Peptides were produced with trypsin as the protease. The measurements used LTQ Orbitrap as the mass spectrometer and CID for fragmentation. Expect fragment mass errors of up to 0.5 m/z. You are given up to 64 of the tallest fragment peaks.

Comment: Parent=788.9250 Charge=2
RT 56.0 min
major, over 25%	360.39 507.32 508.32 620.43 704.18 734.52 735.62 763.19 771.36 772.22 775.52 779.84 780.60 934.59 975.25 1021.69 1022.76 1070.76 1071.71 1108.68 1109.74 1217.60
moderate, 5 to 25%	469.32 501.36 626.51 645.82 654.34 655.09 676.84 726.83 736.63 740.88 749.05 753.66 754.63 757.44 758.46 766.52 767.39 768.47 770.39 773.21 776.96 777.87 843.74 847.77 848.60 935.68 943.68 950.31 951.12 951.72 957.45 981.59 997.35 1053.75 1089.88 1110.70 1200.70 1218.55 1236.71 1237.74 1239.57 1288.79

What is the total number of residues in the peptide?
15 amino acid residues.

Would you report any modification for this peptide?
Negative.

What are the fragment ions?
360.39  y3
507.32  y4
620.43  y5
734.52  y6
934.59  y8
1021.69  y9
1108.68  y10
1236.71  y11
704.18  y13^2
469.32  b5
1070.76  b11
1217.60  b12
1288.79  b13
626.51  b7-NH3
1053.75  b11-NH3
1200.70  b12-NH3
779.84  precursor-H2O^2
508.32  y4 iso1
735.62  y6 iso1
1022.76  y9 iso1
1071.71  b11 iso1
1109.74  y10 iso1
1218.55  b12 iso1

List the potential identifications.
* VAVAQSSSLNLFANR - 99%

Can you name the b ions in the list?
b5, b11, b12 and b13.

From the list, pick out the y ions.
y3, y4, y5, y6, y8, y9, y10, y11 and y13.

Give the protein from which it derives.
Protein DOP1A (Dop1a, Q8BL99), residues 2105 to 2119.